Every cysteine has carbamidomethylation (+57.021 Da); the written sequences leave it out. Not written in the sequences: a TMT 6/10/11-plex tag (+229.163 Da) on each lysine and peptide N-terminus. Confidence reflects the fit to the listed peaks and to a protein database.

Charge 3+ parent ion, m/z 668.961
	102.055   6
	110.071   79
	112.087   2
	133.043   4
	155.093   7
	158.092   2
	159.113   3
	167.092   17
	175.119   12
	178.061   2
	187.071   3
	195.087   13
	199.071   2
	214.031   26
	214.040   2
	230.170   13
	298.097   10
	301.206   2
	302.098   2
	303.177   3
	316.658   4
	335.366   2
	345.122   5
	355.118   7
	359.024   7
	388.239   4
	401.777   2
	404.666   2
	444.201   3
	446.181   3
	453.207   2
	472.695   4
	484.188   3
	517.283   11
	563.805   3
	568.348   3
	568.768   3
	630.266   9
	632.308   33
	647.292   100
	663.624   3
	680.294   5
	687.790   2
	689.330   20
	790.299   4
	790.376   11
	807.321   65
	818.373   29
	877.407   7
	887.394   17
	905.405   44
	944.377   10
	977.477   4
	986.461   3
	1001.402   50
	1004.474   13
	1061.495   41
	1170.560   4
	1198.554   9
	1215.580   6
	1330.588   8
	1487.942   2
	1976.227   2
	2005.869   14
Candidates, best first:
1. ASEDGESVGHCPSCQR (high)
Mods: only the fixed ones | Calculated monoisotopic mass: 2003.8628 Da | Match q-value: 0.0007 | Measured neutral mass: 2003.861 Da | Order taken from the database: P12-C14
Identified fragments: y1 = 175.119, y2 = 303.177, y5 = 647.292, y6 = 807.321, y7 = 944.377, y7++ = 472.695, y8 = 1001.402, b1 = 301.206, b2 = 388.239, b3 = 517.283, b4 = 632.308, b5 = 689.330, b6 = 818.373, b7 = 905.405, b8 = 1004.474, b9 = 1061.495, b10 = 1198.554, y1-NH3 = 158.092, y3-NH3 = 446.181, y5-NH3 = 630.266, y6-NH3 = 790.299, b7-H2O = 887.394, b8-H2O = 986.461, a6 = 790.376, a7 = 877.407, a10 = 1170.560, int GH-CO = 167.092, int GE = 187.071, int GH = 195.087, int HC = 298.097, int EDG = 302.098, int CPS = 345.122, int GHC = 355.118, imm E = 102.055, imm H = 110.071, imm R-NH3 = 112.087, imm C(cam) = 133.043, intact tag = 230.170

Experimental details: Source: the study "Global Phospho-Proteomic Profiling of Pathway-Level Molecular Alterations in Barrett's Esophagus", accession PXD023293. Sample species: Homo sapiens. Sample details: material: esophageal biopsy; multiplexed: Barrett's esophagus, paired adjacent normal and non-Barrett's control biopsies. Protein cleavage by trypsin. The peptides were measured on Q Exactive HF-X. Fragment m/z values are singly charged equivalents where a charge could be assigned, and as recorded otherwise.